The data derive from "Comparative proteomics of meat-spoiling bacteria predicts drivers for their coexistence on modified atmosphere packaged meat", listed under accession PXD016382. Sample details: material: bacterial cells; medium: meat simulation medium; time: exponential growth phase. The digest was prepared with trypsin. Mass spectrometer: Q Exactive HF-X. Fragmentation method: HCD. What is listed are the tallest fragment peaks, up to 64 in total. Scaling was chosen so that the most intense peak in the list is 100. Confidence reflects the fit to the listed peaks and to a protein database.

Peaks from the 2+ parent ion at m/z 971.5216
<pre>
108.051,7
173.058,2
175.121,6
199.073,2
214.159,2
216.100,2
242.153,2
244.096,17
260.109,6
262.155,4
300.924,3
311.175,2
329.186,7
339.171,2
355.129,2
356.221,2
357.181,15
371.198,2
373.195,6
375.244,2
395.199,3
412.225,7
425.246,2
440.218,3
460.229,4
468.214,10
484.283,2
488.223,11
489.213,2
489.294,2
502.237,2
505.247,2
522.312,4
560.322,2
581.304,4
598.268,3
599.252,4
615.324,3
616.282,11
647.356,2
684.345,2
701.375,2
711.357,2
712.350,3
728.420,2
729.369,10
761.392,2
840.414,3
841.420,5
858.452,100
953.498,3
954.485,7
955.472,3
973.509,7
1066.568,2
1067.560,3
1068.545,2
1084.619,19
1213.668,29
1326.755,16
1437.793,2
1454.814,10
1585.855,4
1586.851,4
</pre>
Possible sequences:
- N[Deamidated]GALMQIELLPNSANISR - high
PTMs: deamidation on N1
Monoisotopic mass: 1940.9990 Da
Share of listed intensity explained: 80%
Cleavages seen: 14 of 17
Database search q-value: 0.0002
Order not shown by the fragments: N1-G2, A14-N15
Ions assigned:
<pre>
108.051,7 [n/a]
173.058,2 [b2]
175.121,6 [y1]
199.073,2 [n/a]
214.159,2 [internal QI-CO]
216.100,2 [a3]
242.153,2 [internal QI]
244.096,17 [b3]
260.109,6 [internal MQ]
262.155,4 [y2]
300.924,3 [n/a]
311.175,2 [n/a]
329.186,7 [a4]
339.171,2 [b4-H2O]
355.129,2 [n/a]
356.221,2 [internal IEL]
357.181,15 [b4]
371.198,2 [internal QIE]
373.195,6 [internal LMQ]
375.244,2 [y3]
395.199,3 [n/a]
412.225,7 [internal LPNS]
425.246,2 [n/a]
440.218,3 [n/a]
460.229,4 [a5]
468.214,10 [n/a]
484.283,2 [internal QIEL]
488.223,11 [b5]
489.213,2 [n/a]
489.294,2 [n/a]
502.237,2 [internal MQIE]
505.247,2 [n/a]
522.312,4 [n/a]
560.322,2 [y5]
581.304,4 [n/a]
598.268,3 [b6-H2O]
599.252,4 [b6-NH3]
615.324,3 [n/a]
616.282,11 [b6]
647.356,2 [y6]
684.345,2 [n/a]
701.375,2 [a7]
711.357,2 [b7-H2O]
712.350,3 [n/a]
728.420,2 [n/a]
729.369,10 [b7]
761.392,2 [y7]
840.414,3 [n/a]
841.420,5 [y8-NH3]
858.452,100 [y8]
953.498,3 [n/a]
954.485,7 [n/a]
955.472,3 [n/a]
973.509,7 [n/a]
1066.568,2 [b10-H2O]
1067.560,3 [b10-NH3]
1068.545,2 [n/a]
1084.619,19 [y10]
1213.668,29 [y11]
1326.755,16 [y12]
1437.793,2 [y13-NH3]
1454.814,10 [y13]
1585.855,4 [y14]
1586.851,4 [y14 13C]
</pre>